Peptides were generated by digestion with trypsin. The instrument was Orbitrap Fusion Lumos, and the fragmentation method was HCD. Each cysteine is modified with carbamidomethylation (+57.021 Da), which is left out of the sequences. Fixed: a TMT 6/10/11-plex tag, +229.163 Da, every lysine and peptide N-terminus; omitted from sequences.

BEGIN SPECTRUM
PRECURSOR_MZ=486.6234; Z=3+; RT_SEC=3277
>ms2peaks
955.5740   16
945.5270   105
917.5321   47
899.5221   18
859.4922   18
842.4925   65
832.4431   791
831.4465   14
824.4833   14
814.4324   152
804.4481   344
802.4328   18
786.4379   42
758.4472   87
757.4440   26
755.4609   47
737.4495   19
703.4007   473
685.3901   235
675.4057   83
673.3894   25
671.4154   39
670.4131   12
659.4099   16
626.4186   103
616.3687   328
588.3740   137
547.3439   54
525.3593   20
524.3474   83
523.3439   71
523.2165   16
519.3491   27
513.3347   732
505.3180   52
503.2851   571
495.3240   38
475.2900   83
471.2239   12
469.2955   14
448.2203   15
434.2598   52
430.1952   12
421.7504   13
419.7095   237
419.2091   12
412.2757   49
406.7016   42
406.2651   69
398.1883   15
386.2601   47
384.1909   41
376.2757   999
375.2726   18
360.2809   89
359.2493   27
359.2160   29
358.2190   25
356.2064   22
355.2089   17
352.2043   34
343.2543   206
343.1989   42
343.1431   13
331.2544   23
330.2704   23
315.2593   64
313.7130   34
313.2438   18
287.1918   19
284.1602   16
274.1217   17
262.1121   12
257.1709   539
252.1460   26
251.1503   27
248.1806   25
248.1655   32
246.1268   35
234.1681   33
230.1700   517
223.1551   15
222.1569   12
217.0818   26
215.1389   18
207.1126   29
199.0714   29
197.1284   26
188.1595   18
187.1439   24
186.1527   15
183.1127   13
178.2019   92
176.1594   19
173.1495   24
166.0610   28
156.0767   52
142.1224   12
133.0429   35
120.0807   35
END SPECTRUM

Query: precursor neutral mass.
Subtract 1.00728 from the m/z and multiply the result by 3: 1456.848 Da.

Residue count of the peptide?
It contains 8 residues.

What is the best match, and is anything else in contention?
LCLSEIHK - 99%

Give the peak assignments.
133.04 (immonium C(cam)); 199.07 (internal-SE-H2O); 217.08 (internal-SE); 223.16 (internal-IH-CO); 230.17 (whole tag); 246.13 (internal-CL-CO); 251.15 (internal-IH); 257.17 (y2(2+)); 274.12 (internal-CL); 313.71 (y3(2+)); 315.26 (a1); 343.25 (b1); 359.25 (y1-NH3); 376.28 (y1); 421.75 (y5(2+)); 475.29 (a2); 495.32 (y2-H2O); 503.29 (b2); 513.33 (y2); 588.37 (a3); 616.37 (b3); 626.42 (y3); 675.41 (a4); 685.39 (b4-H2O); 703.40 (b4); 737.45 (y4-H2O); 755.46 (y4); 804.45 (a5); 814.43 (b5-H2O); 824.48 (y5-H2O); 832.44 (b5); 842.49 (y5); 917.53 (a6); 945.53 (b6); 955.57 (y6)

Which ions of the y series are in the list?
y1, y2, y3, y4, y5 and y6.

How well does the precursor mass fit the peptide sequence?
The mass error is +0.4 ppm, as the calculated m/z is 486.6232.

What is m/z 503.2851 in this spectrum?
m/z: 503.2851 | Ion: b2 | Description: the first 2 residues (LC), charge 1+